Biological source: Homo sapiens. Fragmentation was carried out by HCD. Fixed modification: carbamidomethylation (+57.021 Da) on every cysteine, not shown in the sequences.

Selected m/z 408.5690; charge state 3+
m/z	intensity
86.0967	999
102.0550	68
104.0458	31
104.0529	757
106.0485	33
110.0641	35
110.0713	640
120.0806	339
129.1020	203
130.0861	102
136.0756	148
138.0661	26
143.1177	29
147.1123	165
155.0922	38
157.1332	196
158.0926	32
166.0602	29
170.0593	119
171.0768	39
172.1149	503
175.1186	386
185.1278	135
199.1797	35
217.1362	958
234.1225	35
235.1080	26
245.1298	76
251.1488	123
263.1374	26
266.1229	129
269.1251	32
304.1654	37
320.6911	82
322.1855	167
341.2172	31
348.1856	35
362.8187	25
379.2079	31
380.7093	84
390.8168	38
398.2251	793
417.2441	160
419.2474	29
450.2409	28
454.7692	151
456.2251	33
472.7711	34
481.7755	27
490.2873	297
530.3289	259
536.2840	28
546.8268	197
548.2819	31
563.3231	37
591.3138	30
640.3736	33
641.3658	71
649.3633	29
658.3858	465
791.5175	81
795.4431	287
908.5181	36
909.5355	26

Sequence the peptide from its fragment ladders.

The precursor ion (m/z 408.5690, charge 3+) has a neutral mass of 1222.685 Da.

y fragments, read from the C-terminus, starting with one water and one proton (19.018):
y1 175.1186: +156.1008 = R
y2 304.1654: +129.0468 = E
y3 417.2441: +113.0787 = L/I
y4 530.3289: +113.0848 = L/I
y5 658.3858: +128.0569 = Q
y6 795.4431: +137.0573 = H
y7 908.5181: +113.0750 = L/I
Delta mass, final y ion to intact peptide (MH+): 315.17 = an unassigned stretch

Combined: [315.17]LHQLLER. These steps give only the mass of each gap. Leu and Ile weigh the same, so both are written L.

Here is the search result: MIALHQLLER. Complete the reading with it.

315.17: MIA, 315.162 by calculation
Peptide mass: 1222.686 Da (calculated).

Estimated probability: 0.99
Interpreted peaks: 86.0967 Imm-L/I | 217.1362 a2 | 398.2251 y6(2+) | 104.0529 Imm-M | 110.0713 Imm-H | 658.3858 y5 | 175.1186 y1 | 490.2873 y8(2+) | 795.4431 y6 | 530.3289 y4 | 546.8268 y9(2+) | 157.1332 int. IA-28 | 322.1855 int. ALH | 417.2441 y3 | 454.7692 y7(2+) | 185.1278 int. IA | 266.1229 int. HQ | 251.1488 int. LH | 320.6911 y5-18(2+) | 245.1298 b2 | 641.3658 y5-17 | 102.0550 Imm-E | 304.1654 y2 | 908.5181 y7 | 640.3736 y5-18 | 158.0926 y1-17 | 379.2079 int. LHQ | 450.2409 int. ALHQ | 481.7755 y8-17(2+)